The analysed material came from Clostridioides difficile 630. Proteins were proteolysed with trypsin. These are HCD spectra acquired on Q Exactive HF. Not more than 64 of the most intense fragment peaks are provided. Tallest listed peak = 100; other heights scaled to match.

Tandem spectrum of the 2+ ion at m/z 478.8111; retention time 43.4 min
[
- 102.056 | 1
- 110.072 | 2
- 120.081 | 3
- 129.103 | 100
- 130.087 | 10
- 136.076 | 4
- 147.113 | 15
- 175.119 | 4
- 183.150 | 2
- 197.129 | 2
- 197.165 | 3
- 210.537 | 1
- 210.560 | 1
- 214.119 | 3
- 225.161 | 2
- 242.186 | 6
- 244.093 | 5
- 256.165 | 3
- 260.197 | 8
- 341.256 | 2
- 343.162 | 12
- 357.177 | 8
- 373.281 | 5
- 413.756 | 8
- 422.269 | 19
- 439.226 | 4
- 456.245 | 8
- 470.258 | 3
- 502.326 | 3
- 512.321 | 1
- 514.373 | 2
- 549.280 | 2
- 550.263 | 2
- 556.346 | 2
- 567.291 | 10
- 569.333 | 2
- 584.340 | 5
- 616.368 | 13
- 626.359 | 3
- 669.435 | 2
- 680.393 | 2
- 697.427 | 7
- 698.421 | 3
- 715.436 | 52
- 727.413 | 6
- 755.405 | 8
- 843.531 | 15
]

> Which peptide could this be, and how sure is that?
IKVNELLK
Certainty: 99%

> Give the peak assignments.
129.103 = y1-H2O, 715.436 = y6, 422.269 = y7++, 147.113 = y1, 843.531 = y7, 616.368 = y5, 343.162 = int(VNE), 130.087 = y1-NH3, 357.177 = int(NEL), 260.197 = y2, 413.756 = y7-NH3++, 456.245 = int(VNEL), 697.427 = b6, 242.186 = b2, 373.281 = y3, 244.093 = int(NE), 584.340 = b5, 502.326 = y4, 214.119 = int(VN), 470.258 = int(NELL), 341.256 = b3, 680.393 = b6-NH3, 669.435 = a6, 225.161 = b2-NH3, 556.346 = a5, 102.056 = imm(E)